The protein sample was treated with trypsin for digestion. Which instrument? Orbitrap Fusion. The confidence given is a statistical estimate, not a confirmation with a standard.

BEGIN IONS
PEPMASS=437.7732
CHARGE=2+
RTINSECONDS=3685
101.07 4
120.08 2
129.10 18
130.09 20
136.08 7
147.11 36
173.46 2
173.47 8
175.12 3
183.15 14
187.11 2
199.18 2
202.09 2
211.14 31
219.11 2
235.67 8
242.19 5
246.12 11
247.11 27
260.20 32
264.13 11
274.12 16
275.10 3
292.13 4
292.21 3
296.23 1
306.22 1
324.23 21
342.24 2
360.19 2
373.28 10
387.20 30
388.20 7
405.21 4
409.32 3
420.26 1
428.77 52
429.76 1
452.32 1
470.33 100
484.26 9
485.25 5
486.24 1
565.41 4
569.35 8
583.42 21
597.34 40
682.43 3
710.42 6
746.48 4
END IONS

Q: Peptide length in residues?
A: A total of 7 residues.

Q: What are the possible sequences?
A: QYLPLIK
Assignment confidence: very strong

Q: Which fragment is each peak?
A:
y1 147.11
y2 260.20
y3 373.28
y4 470.33
y4++ 235.67
y5 583.42
y5++ 292.21
y6 746.48
b2 292.13
b3 405.21
y1-H2O 129.10
y1-NH3 130.09
y2-H2O 242.19
y4-H2O 452.32
b2-H2O 274.12
b2-NH3 275.10
b3-H2O 387.20
b4-H2O 484.26
b5-H2O 597.34
b6-H2O 710.42
a1 101.07
a2 264.13
precursor-H2O++ 428.77
int. LP-CO 183.15
int. LP 211.14
int. LPL 324.23
immonium Y 136.08

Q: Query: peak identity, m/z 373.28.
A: The peak at m/z 373.28 belongs to y3, i.e. the last 3 residues (LIK), charge 1+.

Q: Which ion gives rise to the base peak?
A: m/z 470.33 is assigned as y4, that is, the last 4 residues (PLIK), charge 1+.

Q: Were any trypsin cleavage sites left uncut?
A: The peptide contains none.